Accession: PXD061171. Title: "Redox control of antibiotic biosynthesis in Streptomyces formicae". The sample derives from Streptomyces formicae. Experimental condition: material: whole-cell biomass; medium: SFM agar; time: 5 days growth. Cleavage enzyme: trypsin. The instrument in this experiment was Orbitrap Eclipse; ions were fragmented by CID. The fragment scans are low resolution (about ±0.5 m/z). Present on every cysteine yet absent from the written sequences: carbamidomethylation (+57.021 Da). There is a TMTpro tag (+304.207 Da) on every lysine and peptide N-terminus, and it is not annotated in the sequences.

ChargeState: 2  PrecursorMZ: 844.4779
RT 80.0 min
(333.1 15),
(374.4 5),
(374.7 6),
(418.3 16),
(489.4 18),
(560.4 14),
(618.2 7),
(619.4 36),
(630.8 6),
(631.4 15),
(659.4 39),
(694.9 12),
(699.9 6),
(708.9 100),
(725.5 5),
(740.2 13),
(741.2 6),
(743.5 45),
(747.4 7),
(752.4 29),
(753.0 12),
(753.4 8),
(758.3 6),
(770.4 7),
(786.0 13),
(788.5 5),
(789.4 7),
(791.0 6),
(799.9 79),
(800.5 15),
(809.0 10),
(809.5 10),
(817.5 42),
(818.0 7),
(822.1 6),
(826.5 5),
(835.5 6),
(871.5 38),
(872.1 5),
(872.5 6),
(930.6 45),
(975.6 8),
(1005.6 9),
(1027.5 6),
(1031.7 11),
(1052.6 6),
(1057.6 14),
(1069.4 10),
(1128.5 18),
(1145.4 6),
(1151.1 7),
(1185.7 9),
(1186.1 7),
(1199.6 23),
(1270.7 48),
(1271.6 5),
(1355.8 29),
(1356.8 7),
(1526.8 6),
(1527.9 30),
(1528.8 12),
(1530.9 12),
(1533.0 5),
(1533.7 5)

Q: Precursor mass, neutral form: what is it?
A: 1686.941 Da, where the mass equals 2 times (m/z − 1.00728).

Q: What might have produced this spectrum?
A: {"IAAAWPGVAVDGTR": 0.99}

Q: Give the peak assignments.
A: {"y13": 1270.7, "b5": 817.5, "y9": 871.5, "b11": 1355.8, "y12": 1199.6, "y11": 1128.5, "b2": 489.4, "b1": 418.3, "b5-NH3": 800.5, "y3": 333.1, "b4": 631.4, "b3": 560.4, "y10": 1057.6, "b11 iso1": 1356.8, "prec-H2O^2": 835.5, "b8-H2O": 1052.6, "y13 iso1": 1271.6}

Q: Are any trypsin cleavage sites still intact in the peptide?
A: Zero missed sites.